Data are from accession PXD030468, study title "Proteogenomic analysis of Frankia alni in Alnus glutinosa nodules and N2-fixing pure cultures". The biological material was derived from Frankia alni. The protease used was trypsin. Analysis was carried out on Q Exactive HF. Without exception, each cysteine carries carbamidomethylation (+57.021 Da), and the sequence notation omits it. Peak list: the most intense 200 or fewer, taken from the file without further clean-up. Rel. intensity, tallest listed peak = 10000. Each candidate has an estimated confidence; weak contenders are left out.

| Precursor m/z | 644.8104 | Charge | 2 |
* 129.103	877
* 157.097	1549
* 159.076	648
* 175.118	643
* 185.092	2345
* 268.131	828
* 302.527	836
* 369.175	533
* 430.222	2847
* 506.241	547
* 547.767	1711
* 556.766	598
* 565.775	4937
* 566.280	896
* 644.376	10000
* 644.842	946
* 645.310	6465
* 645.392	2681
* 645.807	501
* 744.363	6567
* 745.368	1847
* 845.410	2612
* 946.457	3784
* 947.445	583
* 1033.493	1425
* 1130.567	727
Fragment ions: 744.363 y7, 845.410 y8, 946.457 y9, 1033.493 y10, 565.775 y11²⁺, 159.076 b2, 556.766 y11-H2O²⁺, 157.097 int. PS-CO, 185.092 int. PS, 566.280 y11²⁺ 13C, 745.368 y7 13C
First choice: GTPSTTPDRANAT - fairly confident, 90%
Modifications: none
Elemental formula: C51H85N17O22
Error: +0.6 ppm
Share of listed intensity explained: 47%
Bonds covered: 5 of 12
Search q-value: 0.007
Source protein: Oligoribonuclease (orn, Q0RPW6)
Species: Frankia alni
Residues the ladder does not order: G1-T2, P7-T13